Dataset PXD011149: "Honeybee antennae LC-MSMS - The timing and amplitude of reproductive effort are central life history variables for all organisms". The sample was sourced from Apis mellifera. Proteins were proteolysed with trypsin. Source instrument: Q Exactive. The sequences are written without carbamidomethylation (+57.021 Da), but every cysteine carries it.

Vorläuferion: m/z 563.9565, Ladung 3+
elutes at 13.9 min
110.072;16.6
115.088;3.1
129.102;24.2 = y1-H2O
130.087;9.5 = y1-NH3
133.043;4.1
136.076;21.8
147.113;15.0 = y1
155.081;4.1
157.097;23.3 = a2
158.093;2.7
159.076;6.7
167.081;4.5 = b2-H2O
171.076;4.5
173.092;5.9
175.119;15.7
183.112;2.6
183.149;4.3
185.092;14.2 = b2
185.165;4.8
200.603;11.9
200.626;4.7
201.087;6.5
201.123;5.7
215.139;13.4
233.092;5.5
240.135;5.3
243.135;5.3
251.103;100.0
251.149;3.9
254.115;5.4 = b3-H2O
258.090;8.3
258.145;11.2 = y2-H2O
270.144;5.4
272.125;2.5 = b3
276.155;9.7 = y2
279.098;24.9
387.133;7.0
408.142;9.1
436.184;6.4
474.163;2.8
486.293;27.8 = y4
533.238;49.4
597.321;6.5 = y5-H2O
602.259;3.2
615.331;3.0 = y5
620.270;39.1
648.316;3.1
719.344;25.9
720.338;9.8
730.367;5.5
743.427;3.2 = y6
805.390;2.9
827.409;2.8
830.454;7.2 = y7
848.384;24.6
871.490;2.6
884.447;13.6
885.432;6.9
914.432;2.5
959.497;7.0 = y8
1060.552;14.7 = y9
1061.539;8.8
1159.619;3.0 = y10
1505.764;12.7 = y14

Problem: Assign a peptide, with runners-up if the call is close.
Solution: SPSATSVTESKEPLEK
P(correct): 0.99
Another precursor seems to contribute: DYEVSPCEK, charge 2, m/z 563.74; its peaks: 279.10 b2, 408.14 b3, 436.18 y3, 533.24 y4, 620.27 y5, 848.38 y7